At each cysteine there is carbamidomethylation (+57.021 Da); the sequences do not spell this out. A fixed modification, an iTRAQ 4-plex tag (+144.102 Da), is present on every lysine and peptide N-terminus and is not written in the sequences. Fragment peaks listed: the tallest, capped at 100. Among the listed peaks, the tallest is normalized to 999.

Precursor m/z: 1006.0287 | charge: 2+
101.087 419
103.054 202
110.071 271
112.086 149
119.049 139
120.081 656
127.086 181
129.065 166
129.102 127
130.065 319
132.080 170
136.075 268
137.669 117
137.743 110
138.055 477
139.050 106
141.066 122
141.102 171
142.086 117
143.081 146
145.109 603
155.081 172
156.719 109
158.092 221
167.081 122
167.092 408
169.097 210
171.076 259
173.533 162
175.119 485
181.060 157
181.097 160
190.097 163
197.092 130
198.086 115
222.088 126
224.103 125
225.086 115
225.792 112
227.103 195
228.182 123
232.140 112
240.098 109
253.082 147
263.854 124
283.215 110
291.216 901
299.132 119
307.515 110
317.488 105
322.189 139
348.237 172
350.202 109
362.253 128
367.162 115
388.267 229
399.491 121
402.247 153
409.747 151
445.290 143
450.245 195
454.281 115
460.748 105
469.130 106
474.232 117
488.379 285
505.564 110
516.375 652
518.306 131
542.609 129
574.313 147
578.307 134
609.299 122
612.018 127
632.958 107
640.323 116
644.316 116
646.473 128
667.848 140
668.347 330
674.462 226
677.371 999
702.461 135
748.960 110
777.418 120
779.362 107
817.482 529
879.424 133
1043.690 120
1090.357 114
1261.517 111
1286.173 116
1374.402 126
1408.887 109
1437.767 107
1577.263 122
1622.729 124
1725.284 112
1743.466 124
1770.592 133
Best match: VKWDISDSDVQQFR
Chance of being right: 0.99
Molecular formula: C84[13C]6H139N23[15N]2O27 | Precursor error: +0.7 ppm | Share of listed intensity explained: 30% | From protein: Collagen alpha-1(XIV) chain (COL14A1, Q05707) | Measured neutral mass: 2010.043 Da | Order not shown by the fragments: V1-K2, I5-D7, S8-D9
What each peak is: 677.371 [y5]; 120.081 [imm(F)]; 516.375 [b2]; 145.109 [cleaved tag]; 817.482 [b4]; 175.119 [y1]; 488.379 [a2]; 674.462 [a3]; 158.092 [y1-NH3]; 450.245 [y3]; 112.086 [imm(R-NH3)]; 574.313 [int KWD]; 667.848 [b9++]; 322.189 [y2]; 702.461 [b3]; 578.307 [y4]; 879.424 [y7]

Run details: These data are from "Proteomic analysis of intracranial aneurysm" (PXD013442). Origin (species): Homo sapiens. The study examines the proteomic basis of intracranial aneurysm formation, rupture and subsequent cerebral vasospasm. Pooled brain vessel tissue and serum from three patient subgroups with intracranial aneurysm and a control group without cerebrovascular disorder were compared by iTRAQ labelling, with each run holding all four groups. The sample: material: brain vessel tissue; groups in itraq mix: control and three intracranial aneurysm subgroups (pooled). The proteins were cleaved with trypsin. Setup: LTQ Orbitrap, HCD.